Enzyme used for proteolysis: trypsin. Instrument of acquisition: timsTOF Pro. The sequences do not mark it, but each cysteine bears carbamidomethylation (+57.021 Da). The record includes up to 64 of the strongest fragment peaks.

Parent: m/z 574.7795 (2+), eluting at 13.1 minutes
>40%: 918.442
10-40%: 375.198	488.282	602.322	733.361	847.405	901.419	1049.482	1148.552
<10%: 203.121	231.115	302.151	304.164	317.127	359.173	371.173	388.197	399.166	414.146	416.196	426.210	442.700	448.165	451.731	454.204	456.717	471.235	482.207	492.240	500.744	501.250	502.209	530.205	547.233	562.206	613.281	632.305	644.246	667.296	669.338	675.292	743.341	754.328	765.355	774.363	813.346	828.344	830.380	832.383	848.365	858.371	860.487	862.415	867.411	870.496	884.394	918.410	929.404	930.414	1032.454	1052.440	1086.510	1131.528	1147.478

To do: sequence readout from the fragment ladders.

With a charge of 2+, the precursor at m/z 574.7795 amounts to 1147.544 Da as a neutral molecule.

With water plus a proton (19.018) as the starting point, the y ladder from the C-terminus reads:
y2 304.164: +285.146 = tentatively E + R, or V + W, order unknown
y3 375.198: +71.034 = A
y4 488.282: +113.084 = L/I
y5 602.322: +114.040 = N
y6 733.361: +131.039 = M
y7 847.405: +114.044 = N
y8 918.442: +71.037 = A
y9 1049.482: +131.040 = M
Going from the last y ion to the whole peptide (MH+): 99.07 = V

b-ion ladder, read starting at the N-terminus, from a single proton (1.007):
b2 231.115: +230.108 = tentatively E + T, or M + V, order unknown
b3 302.151: +71.036 = A
b4 416.196: +114.045 = N
b5 547.233: +131.037 = M
b7 774.363: +227.130 = tentatively A + R, or L/I + N, or Q + V, order unknown
The whole peptide (MH+ - H2O) lies 356.18 above the last b ion, matching a stretch that the mass alone does not identify

Reading, N- to C-terminus: VMANMNLA[gap 285.146] (unresolved stretches are given as masses). Any L could be I.

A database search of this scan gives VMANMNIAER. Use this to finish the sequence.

285.146 Da is ER, whose residues add up to 285.144.
Peptide mass: 1147.548 Da (calculated).

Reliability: 99%
Labelled peaks:
918.44: y8
847.41: y7
602.32: y5
1049.48: y9
733.36: y6
1148.55: precursor
375.20: y3
488.28: y4
901.42: y8-NH3
231.12: b2
203.12: a2
1032.45: y9-NH3
416.20: b4
302.15: b3
547.23: b5
304.16: y2
317.13: internal MAN
830.38: y7-NH3
774.36: b7
644.25: b6-NH3
399.17: b4-NH3
359.17: internal MNI
530.21: b5-NH3
448.17: internal MANM
388.20: a4